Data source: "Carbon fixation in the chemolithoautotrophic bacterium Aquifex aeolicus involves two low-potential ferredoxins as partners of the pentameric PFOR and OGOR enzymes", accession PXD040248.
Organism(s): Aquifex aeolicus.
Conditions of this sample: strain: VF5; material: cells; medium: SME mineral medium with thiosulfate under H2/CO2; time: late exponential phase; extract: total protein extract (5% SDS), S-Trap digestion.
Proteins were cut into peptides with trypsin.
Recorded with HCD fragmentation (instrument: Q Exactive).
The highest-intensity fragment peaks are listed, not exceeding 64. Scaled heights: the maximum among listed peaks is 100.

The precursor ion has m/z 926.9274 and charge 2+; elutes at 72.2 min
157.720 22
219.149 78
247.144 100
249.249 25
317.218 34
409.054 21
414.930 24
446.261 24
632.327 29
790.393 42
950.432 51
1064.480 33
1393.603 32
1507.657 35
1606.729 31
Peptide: FVVNSGNANC(cam)GTGEEGIK
Posterior probability: 99%
Next best: none found
Modifications: carbamidomethylation on C10; Chemical formula: C76H121N23O29S; Precursor mass error: -1.0 ppm; Intensity explained: 84%; Protein: Arginine biosynthesis bifunctional protein ArgJ (argJ, O67100); Residues: 62-79; Species: Aquifex aeolicus; Observed mass: 1851.840 Da; Specificity: one end was not made by the enzyme; Residues whose order the peaks leave open: F1-V2, S5-A8, G11-T12, G13-E14, G16-K18
Marked peaks: 219.15 -> a2+; 247.14 -> b2+; 317.22 -> y3+; 446.26 -> y4+; 632.33 -> y6+; 790.39 -> y8+; 950.43 -> y9+; 1064.48 -> y10+; 1393.60 -> y14+; 1507.66 -> y15+; 1606.73 -> y16+